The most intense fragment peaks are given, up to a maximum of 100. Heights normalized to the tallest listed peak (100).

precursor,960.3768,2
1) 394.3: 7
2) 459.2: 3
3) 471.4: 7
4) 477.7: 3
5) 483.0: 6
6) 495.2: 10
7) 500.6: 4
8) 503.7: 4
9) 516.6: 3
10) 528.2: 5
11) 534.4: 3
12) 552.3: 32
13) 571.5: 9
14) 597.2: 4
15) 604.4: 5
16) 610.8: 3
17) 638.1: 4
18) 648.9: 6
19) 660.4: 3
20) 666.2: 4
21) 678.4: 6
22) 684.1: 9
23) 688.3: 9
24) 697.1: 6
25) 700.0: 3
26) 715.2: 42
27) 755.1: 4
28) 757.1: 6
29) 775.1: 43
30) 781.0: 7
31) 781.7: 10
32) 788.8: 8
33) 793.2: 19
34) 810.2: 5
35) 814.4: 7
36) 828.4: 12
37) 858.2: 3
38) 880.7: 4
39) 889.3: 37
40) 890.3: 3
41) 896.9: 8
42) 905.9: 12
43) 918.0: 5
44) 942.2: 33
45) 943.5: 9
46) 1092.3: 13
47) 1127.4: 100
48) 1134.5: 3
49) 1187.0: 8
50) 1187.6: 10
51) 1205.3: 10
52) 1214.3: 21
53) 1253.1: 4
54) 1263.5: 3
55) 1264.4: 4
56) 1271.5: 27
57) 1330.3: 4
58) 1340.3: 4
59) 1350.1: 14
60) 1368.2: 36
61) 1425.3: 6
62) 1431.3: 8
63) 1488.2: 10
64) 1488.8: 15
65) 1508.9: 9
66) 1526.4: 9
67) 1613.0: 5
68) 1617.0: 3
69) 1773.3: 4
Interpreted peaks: y3 = 394.3, y4 = 495.2, y5 = 552.3, y6 = 715.2, y7 = 828.4, y8 = 943.5, y10 = 1127.4, y11 = 1214.3, y12 = 1271.5, y13 = 1431.3, y16(2+) = 889.3, b8 = 793.2, b11 = 1092.3, b12 = 1205.3, b13 = 1368.2, b14 = 1425.3, b15 = 1526.4, y6-H2O = 697.1, y7-H2O = 810.2, b7-H2O = 688.3, b8-H2O = 775.1
Putative peptide: AAC(cam)EGC(cam)GSPSDLYGTSC(cam)K, probability 99%
Formula: C75H118N22O31S3; Calculated monoisotopic mass: 1918.7495 Da; Cleavages seen: 11 of 17; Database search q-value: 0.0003; Stretches of unproven order: C3-G5, P9-S10, S16-K18

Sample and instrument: Sample from Oryza sativa. Conditions of this sample: material: undifferentiated cultured cells; extract: tryptic digest; fraction: IEF fraction 1. Enzymatic digestion was performed using trypsin. Instrument for these spectra: LTQ Orbitrap. Fragment masses are of low resolution, good to about 0.5 m/z.